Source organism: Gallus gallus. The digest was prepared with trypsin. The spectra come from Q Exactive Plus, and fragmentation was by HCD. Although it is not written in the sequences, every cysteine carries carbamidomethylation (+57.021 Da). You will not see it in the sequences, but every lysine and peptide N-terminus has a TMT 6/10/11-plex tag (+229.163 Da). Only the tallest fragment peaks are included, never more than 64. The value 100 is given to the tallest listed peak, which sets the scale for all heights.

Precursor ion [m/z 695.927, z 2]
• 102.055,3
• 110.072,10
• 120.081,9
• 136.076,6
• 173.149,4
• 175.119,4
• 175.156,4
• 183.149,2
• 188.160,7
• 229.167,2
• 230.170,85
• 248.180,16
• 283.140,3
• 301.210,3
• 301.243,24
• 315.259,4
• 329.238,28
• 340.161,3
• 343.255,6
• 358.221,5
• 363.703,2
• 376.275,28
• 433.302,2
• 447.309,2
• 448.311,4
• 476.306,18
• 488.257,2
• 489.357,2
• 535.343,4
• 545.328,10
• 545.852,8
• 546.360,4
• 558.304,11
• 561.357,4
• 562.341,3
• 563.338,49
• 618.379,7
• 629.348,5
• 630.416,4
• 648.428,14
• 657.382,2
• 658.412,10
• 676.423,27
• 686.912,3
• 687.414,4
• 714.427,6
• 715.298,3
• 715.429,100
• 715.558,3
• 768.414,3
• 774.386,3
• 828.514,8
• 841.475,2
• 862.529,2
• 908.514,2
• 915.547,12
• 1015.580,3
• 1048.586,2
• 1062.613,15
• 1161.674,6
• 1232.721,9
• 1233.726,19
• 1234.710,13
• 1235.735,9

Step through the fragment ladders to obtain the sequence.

From precursor m/z 695.927 and charge 2+, the neutral mass comes to 1389.839 Da.

Take water plus a proton (19.018) as the start and read the y series from the C-terminus:
y1 376.275: +357.257 = K(+229.16)
y3 561.357: +185.082 = possibly A + N, or G + Q (order not shown)
y4 618.379: +57.022 = G
y5 715.429: +97.050 = P
y6 828.514: +113.085 = L/I
y7 915.547: +87.033 = S
y8 1062.613: +147.066 = F
Gap from the last y ion to MH+: 328.23 = V with the terminal +229.16

b ladder as read from the N-terminus, with a proton (1.007) as the base:
b1 329.238: +328.231 = V with the terminal +229.16
b2 476.306: +147.068 = F
b3 563.338: +87.032 = S
b4 676.423: +113.085 = L/I
b 1015.580: +339.157 = an unread stretch
MH+ - H2O - last b ion: 357.26 = K(+229.16)

That gives VFSLPG[gap 185.082]K; these steps do not settle the rest. L is written for L/I.

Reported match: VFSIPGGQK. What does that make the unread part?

Gap 185.082 -> GQ (185.080)
Calculated mass 1389.839 Da; observed 1389.839 Da.

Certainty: 0.99
Peak assignments:
ion	m/z
y5	715.429
intact tag	230.170
b3	563.338
b1	329.238
y1	376.275
b4	676.423
a1	301.243
b2	476.306
y8	1062.613
a4	648.428
y7	915.547
b4-H2O	658.412
b3-H2O	545.328
immonium F	120.081
y6	828.514
y4	618.379
y5^2	358.221
y3	561.357
a3	535.343
p-NH3^2	687.414
a2	448.311
b8	1015.580
internal PGGQ	340.161